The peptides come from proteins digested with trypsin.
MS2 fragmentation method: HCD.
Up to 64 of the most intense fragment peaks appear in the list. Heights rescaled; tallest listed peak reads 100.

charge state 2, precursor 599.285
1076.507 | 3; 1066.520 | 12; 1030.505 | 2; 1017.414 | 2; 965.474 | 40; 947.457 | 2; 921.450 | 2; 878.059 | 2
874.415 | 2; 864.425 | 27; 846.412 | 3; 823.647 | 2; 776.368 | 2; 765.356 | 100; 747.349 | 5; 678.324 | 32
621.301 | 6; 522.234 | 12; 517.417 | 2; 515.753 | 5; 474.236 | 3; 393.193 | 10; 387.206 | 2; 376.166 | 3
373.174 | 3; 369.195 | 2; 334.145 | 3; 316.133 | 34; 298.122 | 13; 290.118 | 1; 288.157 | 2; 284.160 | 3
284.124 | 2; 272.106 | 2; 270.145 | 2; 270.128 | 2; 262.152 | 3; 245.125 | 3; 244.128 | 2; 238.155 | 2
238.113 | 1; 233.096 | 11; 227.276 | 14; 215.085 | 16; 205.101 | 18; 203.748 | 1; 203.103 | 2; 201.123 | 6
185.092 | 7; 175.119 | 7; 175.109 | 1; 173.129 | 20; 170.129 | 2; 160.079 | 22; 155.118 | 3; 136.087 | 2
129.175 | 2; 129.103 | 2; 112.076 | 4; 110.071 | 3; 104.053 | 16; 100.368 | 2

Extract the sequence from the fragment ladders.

The precursor is at m/z 599.285, its charge is 2+, and its neutral mass is 1196.555 Da.

y series | from C-terminus | start H2O + H+ (19.018):
y1 175.119: +156.101 = R
y2 262.152: +87.033 = S
y3 393.193: +131.041 = M
y4 522.234: +129.041 = E
y5 621.301: +99.067 = V
y6 678.324: +57.023 = G
y7 765.356: +87.032 = S
y8 864.425: +99.069 = V
y9 965.474: +101.049 = T
y10 1066.520: +101.046 = T
Delta mass, final y ion to intact peptide (MH+): 131.04 = M

b series, read from the N-terminus, starting from a proton (1.007):
b2 233.096: +232.089 = possibly M + T (order not shown)
b3 334.145: +101.049 = T

We match the spectrum to MTTVSGVEMSR, calculated mass 1196.553 Da.

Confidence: 99%
Fragment matches: 175.12 -> y1, 262.15 -> y2, 393.19 -> y3, 522.23 -> y4, 621.30 -> y5, 678.32 -> y6, 765.36 -> y7, 864.43 -> y8, 965.47 -> y9, 1066.52 -> y10, 233.10 -> b2, 334.15 -> b3, 245.13 -> y2-NH3, 376.17 -> y3-NH3, 747.35 -> y7-H2O, 846.41 -> y8-H2O, 947.46 -> y9-H2O, 474.24 -> y9-H2O 2+, 215.09 -> b2-H2O, 316.13 -> b3-H2O, 205.10 -> a2, 173.13 -> TV-CO internal, 175.11 -> TT-CO internal, 185.09 -> TT-H2O internal, 201.12 -> TV internal, 203.10 -> TT internal, 244.13 -> VSG internal, 270.15 -> TVS-H2O internal, 288.16 -> TVS internal, 373.17 -> SGVE internal, 104.05 -> M immonium